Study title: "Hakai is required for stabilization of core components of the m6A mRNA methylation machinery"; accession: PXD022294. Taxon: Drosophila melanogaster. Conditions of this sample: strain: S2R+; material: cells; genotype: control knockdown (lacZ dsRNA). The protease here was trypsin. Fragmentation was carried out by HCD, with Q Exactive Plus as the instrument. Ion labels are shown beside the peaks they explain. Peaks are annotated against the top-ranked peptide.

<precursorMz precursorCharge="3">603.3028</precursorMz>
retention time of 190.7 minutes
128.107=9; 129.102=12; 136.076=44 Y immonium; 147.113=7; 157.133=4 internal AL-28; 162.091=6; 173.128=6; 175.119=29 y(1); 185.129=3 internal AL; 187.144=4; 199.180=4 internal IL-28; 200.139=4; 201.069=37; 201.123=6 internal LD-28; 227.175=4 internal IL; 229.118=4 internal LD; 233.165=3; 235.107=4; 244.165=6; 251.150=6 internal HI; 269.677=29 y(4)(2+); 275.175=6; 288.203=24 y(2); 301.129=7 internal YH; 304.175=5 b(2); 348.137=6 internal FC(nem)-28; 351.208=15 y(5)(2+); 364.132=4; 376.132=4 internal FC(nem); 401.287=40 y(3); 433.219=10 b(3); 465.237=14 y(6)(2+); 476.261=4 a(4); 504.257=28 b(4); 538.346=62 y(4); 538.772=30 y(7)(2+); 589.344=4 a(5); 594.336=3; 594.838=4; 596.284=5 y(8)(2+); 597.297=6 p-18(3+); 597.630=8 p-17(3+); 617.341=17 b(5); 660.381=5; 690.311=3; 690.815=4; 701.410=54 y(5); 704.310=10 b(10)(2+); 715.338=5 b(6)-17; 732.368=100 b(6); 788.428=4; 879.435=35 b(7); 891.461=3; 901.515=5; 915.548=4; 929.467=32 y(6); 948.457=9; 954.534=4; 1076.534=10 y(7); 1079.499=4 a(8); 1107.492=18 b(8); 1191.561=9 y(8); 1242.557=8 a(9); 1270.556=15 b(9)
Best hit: RFEALDFC(nem)YHILR - 99%
Molecular formula: C84H122N22O21S; Theoretical neutral mass: 1806.8876 Da; Matched intensity: 82%; Measured neutral mass: 1806.887 Da